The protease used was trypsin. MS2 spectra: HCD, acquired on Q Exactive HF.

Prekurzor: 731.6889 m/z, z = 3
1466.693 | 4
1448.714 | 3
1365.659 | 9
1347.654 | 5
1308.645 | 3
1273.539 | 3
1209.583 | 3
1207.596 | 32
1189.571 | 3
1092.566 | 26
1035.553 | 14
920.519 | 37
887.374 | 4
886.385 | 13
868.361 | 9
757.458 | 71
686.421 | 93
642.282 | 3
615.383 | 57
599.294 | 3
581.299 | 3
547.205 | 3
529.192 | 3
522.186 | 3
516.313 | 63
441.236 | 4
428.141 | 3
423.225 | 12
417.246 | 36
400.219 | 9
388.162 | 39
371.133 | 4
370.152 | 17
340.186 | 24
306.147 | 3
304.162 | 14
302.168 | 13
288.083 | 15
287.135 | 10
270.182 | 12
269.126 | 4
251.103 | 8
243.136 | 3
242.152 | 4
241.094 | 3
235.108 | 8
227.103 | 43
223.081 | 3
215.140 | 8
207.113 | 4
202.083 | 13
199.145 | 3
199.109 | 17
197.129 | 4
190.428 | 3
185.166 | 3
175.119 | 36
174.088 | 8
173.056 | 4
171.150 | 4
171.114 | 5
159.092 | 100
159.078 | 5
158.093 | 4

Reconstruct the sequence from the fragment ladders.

The precursor ion at m/z 731.6889 carries charge 3+, so its neutral mass is 2192.045 Da.

Starting from water plus a proton (19.018), the y series reads from the C-terminus:
y1 175.119: +156.101 = R
y2 304.162: +129.043 = E
y3 417.246: +113.084 = L/I
y4 516.313: +99.067 = V
y5 615.383: +99.070 = V
y6 686.421: +71.038 = A
y7 757.458: +71.037 = A
y8 920.519: +163.061 = Y
y9 1035.553: +115.034 = D
y10 1092.566: +57.013 = G
y11 1207.596: +115.030 = maybe D
y12 1308.645: +101.049 = T
y13 1365.659: +57.014 = G
From the last y ion to the whole peptide (MH+): 827.39 = a gap (residues unknown)

b series, N-terminal end first, starting from the mass of a proton (1.007):
b2 202.083: +201.076 = perhaps N + S (order unknown)
b3 388.162: +186.079 = W
b(n) 1273.539: +885.377 = a gap (residues unknown)

From b 388.162, y 1365.659 and the neutral mass: 440.24 = a gap (residues unknown)

Reading, N- to C-terminus: [201.076]W[440.24]GT[115.030]GDYAAVVLER (unresolved stretches are given as masses). Each L may be isoleucine.

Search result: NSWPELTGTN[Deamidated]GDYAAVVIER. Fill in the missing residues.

NS accounts for the 201.076 gap (calc. 201.075).
PELT accounts for the 440.24 gap (calc. 440.227).
N[Deamidated] accounts for the 115.030 gap (calc. 115.027).
Whole peptide: calculated 2192.039 Da, measured 2192.045.

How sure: confident, 99%
Fragment assignments: y(1)-NH3 158.093, internal TG 159.078, immonium W 159.092, internal AV 171.114, internal VV-CO 171.150, internal N[Deamidated]G 173.056, a(2) 174.088, y(1) 175.119, internal LT-H2O 197.129, internal PE-CO 199.109, internal VV 199.145, b(2) 202.083, internal YA-CO 207.113, internal LT 215.140, internal PE 227.103, internal YA 235.108, internal AAV 242.152, internal EL 243.136, internal AVV 270.182, y(2)-NH3 287.135, internal N[Deamidated]GD 288.083, y(2) 304.162, internal YAA 306.147, internal PEL 340.186, b(3)-H2O 370.152, b(3)-NH3 371.133, b(3) 388.162, y(3)-NH3 400.219, y(3) 417.246, internal PELT 441.236, y(4) 516.313, y(5) 615.383, y(6) 686.421, y(7) 757.458, y(8) 920.519, y(9) 1035.553, y(10) 1092.566, y(11) 1207.596, b(12) 1273.539, y(12) 1308.645, y(13)-H2O 1347.654, y(13) 1365.659, y(14)-H2O 1448.714